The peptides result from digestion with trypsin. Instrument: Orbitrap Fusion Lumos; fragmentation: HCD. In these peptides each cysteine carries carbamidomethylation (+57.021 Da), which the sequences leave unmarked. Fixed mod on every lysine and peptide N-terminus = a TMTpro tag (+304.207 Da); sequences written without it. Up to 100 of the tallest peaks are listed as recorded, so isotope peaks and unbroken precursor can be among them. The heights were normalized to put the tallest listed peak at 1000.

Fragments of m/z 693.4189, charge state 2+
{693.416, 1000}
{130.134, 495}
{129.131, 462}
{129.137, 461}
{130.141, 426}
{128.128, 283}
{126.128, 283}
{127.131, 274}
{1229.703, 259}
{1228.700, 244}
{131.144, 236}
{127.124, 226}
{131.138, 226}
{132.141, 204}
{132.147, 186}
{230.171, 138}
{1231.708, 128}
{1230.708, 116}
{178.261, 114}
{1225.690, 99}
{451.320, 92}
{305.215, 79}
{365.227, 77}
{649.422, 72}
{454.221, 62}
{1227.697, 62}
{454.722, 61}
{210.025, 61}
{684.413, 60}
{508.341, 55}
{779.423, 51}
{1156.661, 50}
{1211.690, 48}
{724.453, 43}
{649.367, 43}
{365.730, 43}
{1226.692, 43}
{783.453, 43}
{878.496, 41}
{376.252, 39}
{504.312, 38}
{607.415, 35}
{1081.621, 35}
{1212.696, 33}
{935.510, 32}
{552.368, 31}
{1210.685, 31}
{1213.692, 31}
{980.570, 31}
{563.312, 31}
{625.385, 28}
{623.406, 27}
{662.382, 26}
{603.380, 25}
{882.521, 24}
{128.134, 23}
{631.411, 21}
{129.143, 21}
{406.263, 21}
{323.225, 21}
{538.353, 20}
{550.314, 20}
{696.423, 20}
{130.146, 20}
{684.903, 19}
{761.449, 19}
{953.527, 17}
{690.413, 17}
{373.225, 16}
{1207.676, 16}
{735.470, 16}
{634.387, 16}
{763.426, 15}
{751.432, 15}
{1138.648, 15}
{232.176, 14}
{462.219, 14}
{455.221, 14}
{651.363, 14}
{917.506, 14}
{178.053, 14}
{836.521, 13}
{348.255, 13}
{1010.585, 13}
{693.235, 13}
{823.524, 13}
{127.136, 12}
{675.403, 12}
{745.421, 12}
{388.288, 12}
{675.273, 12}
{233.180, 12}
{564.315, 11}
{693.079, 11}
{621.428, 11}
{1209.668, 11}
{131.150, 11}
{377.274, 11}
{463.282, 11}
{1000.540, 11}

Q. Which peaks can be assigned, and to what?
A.
mz,ion
451.320,y1 +K
538.353,y2 +S
625.385,y3 +S
696.423,y4 +A
783.453,y5 +S
882.521,y6 +V
1010.585,y7 +Q
376.252,b1 +A
504.312,b2 +Q
603.380,b3 +V
690.413,b4 +S
761.449,b5 +A
935.510,b7 +SS
917.506,b7-H2O
348.255,a1
684.413,parent-H2O++
684.903,parent-NH3++
693.416,parent++
305.215,tag ion
126.128,reporter ion
127.124,reporter ion
127.131,reporter ion
127.136,reporter ion
128.128,reporter ion
128.134,reporter ion
129.131,reporter ion
129.137,reporter ion
129.143,reporter ion
130.134,reporter ion
130.141,reporter ion
130.146,reporter ion
131.138,reporter ion
131.144,reporter ion
131.150,reporter ion
132.141,reporter ion
132.147,reporter ion

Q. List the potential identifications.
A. AQVSASSK (prob. 99%)

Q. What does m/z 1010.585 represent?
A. Ion: y7. m/z: 1010.585. Corresponds to the last 7 residues (QVSASSK), charge 1+.

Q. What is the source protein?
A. Mitochondrial S-adenosylmethionine carrier protein (Slc25a26, Q5U680), residues 116 to 123.

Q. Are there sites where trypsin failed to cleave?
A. No missed cleavages.

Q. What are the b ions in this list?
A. b1, b2, b3, b4, b5 and b7.